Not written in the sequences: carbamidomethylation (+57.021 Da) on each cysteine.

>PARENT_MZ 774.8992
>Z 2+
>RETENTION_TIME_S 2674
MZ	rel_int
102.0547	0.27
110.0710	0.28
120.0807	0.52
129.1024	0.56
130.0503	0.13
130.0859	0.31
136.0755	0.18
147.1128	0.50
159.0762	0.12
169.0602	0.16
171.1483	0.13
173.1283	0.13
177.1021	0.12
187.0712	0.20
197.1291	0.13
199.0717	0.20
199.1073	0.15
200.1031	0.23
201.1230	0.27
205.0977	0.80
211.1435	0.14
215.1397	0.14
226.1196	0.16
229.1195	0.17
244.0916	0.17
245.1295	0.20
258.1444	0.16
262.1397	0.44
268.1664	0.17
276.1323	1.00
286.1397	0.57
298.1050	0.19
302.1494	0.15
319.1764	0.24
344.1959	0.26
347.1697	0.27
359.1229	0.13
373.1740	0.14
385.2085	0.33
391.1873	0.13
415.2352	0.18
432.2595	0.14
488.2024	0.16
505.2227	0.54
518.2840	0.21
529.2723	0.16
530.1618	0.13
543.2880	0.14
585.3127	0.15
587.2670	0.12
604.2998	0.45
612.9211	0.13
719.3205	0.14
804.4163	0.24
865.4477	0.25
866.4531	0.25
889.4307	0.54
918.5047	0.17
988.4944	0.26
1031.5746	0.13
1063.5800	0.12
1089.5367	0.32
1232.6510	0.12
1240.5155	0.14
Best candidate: FGAALTVLGDVNEDK
Posterior probability: 98%
PTMs: none
Theoretical neutral mass: 1547.7831 Da
Error: +0.5 ppm
Share of listed intensity explained: 63%
Cleavages seen: 12 of 14
Annotated peaks:
- 147.1128: y1 +K
- 262.1397: y2 +D
- 391.1873: y3 +E
- 505.2227: y4 +N
- 604.2998: y5 +V
- 719.3205: y6 +D
- 889.4307: y8 +LG
- 988.4944: y9 +V
- 1089.5367: y10 +T
- 205.0977: b2 +FG
- 276.1323: b3 +A
- 347.1697: b4 +A
- 129.1024: y1-H2O
- 130.0859: y1-NH3
- 373.1740: y3-H2O
- 488.2024: y4-NH3
- 587.2670: y5-NH3
- 543.2880: b6-H2O
- 177.1021: a2
- 319.1764: a4
- 173.1283: int(TV-CO)
- 197.1291: int(LT-H2O)
- 200.1031: int(GAA)
- 201.1230: int(TV)
- 215.1397: int(LT)
- 244.0916: int(NE)
- 286.1397: int(LGD)
- 385.2085: int(VLGD)
- 102.0547: immonium E
- 120.0807: immonium F

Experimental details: Recorded for this sample: run type: standard. Precursor fragmentation: HCD. Origin: chemical peptide synthesis.